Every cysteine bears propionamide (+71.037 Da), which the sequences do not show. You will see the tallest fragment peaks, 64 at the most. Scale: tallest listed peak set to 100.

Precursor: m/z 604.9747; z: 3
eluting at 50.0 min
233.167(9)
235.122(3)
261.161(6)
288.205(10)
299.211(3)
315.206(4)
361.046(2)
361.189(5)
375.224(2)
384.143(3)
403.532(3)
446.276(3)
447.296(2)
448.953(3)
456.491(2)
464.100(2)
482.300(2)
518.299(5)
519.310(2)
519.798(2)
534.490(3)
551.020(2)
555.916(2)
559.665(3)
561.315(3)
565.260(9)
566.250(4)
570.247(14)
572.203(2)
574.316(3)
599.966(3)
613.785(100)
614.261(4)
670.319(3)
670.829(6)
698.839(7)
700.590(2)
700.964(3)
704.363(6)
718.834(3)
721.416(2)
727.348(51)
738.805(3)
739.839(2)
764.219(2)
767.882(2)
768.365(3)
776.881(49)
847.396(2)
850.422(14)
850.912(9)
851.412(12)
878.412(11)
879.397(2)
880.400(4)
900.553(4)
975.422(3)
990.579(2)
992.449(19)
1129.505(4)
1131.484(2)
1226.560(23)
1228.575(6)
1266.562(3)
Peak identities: y2 +LR (288.205) | y4 +TE (518.299) | y6 +GE (704.363) | y7 +C (878.412) | y8 +N (992.449) | y9 +H (1129.505) | y9^2 (565.260) | y10 +P (1226.560) | y10^2 (613.785) | y11^2 +I (670.319) | y13^2 +GG (727.348) | y14^2 +V (776.881) | y15^2 +F (850.422) | b2 +IF (261.161) | b13^2 (698.839) | y8-NH3 (975.422) | y13-NH3^2 (718.834) | y14-H2O^2 (767.882) | y14-NH3^2 (768.365) | a2 (233.167) | internal PH (235.122) | internal FVGG (361.189)
Peptide: IFVGGIPHNCGETELR (0.99)
Monoisotopic mass: 1811.8989 Da | Mass error: +1.9 ppm | Intensity explained: 70% | Bonds covered: 12 of 15 | Taxon: Homo sapiens | Order not shown by the fragments: G11-E12, L15-R16

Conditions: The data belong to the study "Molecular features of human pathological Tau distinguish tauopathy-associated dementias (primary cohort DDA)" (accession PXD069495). Sample: Homo sapiens. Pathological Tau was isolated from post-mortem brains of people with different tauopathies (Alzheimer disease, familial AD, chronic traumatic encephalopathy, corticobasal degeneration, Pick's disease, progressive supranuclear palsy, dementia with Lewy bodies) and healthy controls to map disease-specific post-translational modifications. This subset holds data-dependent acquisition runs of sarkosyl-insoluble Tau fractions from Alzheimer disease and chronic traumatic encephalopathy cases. Experimental condition: material: cerebral cortex; clinical group: chronic traumatic encephalopathy; extract: sarkosyl-insoluble fraction. Proteins were cut into peptides with trypsin. Measurements were performed with timsTOF Pro as the instrument.